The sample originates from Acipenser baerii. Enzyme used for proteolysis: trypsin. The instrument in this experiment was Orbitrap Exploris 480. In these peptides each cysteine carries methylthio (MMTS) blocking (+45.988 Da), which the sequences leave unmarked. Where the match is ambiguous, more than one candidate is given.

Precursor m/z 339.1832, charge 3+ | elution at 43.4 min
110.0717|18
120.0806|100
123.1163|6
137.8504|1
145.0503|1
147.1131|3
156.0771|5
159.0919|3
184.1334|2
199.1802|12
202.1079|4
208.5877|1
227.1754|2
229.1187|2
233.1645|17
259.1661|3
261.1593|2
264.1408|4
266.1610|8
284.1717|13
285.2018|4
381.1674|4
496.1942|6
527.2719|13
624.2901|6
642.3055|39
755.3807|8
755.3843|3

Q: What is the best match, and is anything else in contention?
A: {"FIIDGWHK": 0.99}

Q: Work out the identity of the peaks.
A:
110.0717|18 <immonium H>
120.0806|100 <immonium F>
123.1163|6 <?>
137.8504|1 <?>
145.0503|1 <?>
147.1131|3 <y1>
156.0771|5 <?>
159.0919|3 <immonium W>
184.1334|2 <?>
199.1802|12 <internal II-CO>
202.1079|4 <?>
208.5877|1 <?>
227.1754|2 <internal II>
229.1187|2 <internal ID>
233.1645|17 <a2>
259.1661|3 <?>
261.1593|2 <b2>
264.1408|4 <y4++>
266.1610|8 <y2-H2O>
284.1717|13 <y2>
285.2018|4 <?>
381.1674|4 <internal GWH>
496.1942|6 <internal DGWH>
527.2719|13 <y4>
624.2901|6 <y5-H2O>
642.3055|39 <y5>
755.3807|8 <?>
755.3843|3 <y6>